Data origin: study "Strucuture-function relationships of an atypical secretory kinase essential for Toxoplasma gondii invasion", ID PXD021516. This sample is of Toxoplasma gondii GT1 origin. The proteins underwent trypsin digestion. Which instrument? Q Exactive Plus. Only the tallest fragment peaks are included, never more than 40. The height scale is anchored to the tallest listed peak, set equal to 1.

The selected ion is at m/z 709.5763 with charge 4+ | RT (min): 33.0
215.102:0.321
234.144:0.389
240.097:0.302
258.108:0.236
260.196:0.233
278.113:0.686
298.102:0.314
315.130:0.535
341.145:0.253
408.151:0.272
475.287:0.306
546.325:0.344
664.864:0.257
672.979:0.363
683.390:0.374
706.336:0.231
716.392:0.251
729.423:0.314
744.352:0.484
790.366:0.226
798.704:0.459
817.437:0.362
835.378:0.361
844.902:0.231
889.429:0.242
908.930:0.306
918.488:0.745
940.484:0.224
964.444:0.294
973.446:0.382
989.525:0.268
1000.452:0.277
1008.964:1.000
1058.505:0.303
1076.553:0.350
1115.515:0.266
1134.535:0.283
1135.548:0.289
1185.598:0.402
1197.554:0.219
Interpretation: ANEQYNVAEEDKNFNEEQHASQLK (prob. 90%)
Calculated monoisotopic mass: 2834.2743 Da
Precursor error: +0.6 ppm
Bonds covered: 11 of 23
Protein: Toxofilin (TGGT1_214080, A0A125YQJ5)
Peak identities: 1008.964 [y17^2] | 315.130 [b3] | 973.446 [y16^2] | 683.390 [y6] | 672.979 [y17^3] | 546.325 [y5] | 298.102 [b3-17] | 475.287 [y4] | 908.930 [y15^2] | 1058.505 [y18^2] | 964.444 [y16-18^2] | 1000.452 [y17-17^2] | 1115.515 [y19^2] | 260.196 [y2] | 940.484 [y8]